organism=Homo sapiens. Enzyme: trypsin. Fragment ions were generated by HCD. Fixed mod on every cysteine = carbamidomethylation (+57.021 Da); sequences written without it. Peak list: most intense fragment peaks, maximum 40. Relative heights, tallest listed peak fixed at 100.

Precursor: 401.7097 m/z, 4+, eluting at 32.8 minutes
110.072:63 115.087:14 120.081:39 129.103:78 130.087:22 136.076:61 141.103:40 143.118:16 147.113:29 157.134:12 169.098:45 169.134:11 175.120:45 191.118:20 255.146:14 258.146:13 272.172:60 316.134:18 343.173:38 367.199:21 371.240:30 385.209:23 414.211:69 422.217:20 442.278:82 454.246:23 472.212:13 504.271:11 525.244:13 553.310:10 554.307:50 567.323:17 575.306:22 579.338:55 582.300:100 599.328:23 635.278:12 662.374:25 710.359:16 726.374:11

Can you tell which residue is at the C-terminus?
R (arginine).

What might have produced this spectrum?
ADRAPAQPAM(+15.99)HAVPR
P(correct): 0.99

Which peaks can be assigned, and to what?
m/z 175.120: y1+
m/z 272.172: y2+
m/z 371.240: y3+
m/z 442.278: y4+
m/z 579.338: y5+
m/z 726.374: y6+
m/z 343.173: b3+
m/z 414.211: b4+
m/z 582.300: b6+
m/z 710.359: b7+
m/z 255.146: y2-NH3+
m/z 662.374: y6-CH4SO+
m/z 554.307: a6+
m/z 141.103: internal-AP-CO
m/z 169.098: internal-AP
m/z 316.134: internal-PAM(+15.99)
m/z 110.072: immonium H

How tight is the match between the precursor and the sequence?
The calculated m/z comes out at 401.7085, for an error of +3.0 ppm.

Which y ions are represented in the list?
y1, y2, y3, y4, y5 and y6.

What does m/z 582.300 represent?
Ion: b6+. m/z: 582.300. Corresponds to the first 6 residues (ADRAPA), charge 1+.

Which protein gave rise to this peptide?
F-box/LRR-repeat protein 18 (FBXL18, Q96ME1), residues 432 to 446.